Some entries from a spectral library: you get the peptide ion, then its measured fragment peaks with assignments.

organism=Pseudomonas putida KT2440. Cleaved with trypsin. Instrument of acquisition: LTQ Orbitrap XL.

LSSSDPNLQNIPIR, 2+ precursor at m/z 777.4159
[
1. 173.128:116 = a2
2. 175.119:94 = y1
3. 183.113:46 = b2-18
4. 199.179:43
5. 201.123:181 = b2
6. 212.102:69 = internal PN
7. 251.150:21
8. 270.145:123 = b3-18
9. 272.087:71 = internal SSD-18
10. 290.098:42 = internal SSD
11. 377.128:75 = internal SSSD
12. 385.255:847 = y3
13. 472.204:47 = b5-18
14. 490.215:115 = b5
15. 498.339:71 = y4
16. 532.814:414 = y9^2
17. 612.380:142 = y5
18. 740.441:238 = y6
19. 853.526:77 = y7
20. 967.573:50 = y8
21. 990.962:23
22. 1064.617:999 = y9
23. 1179.645:112 = y10
24. 1266.682:25 = y11
25. 1353.713:78 = y12
]
P(correct): 99%

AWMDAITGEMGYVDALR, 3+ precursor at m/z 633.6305
[
1. 136.075:629 = imm(Y)
2. 159.077:73 = internal TG
3. 159.091:114 = imm(W)
4. 175.119:152 = y1
5. 185.165:275
6. 187.071:62 = internal DA
7. 187.086:223
8. 213.160:179
9. 230.128:129 = a2
10. 258.123:342 = b2
11. 288.118:102 = internal TGE
12. 318.111:174 = internal MDA
13. 359.240:310 = y3
14. 474.266:581 = y4
15. 573.335:583 = y5
16. 575.226:65 = b5
17. 736.398:259 = y6
18. 793.420:999 = y7
19. 907.520:64
20. 924.461:316 = y8
21. 1110.521:105 = y10
22. 1211.578:126 = y11
]
P(correct): 99%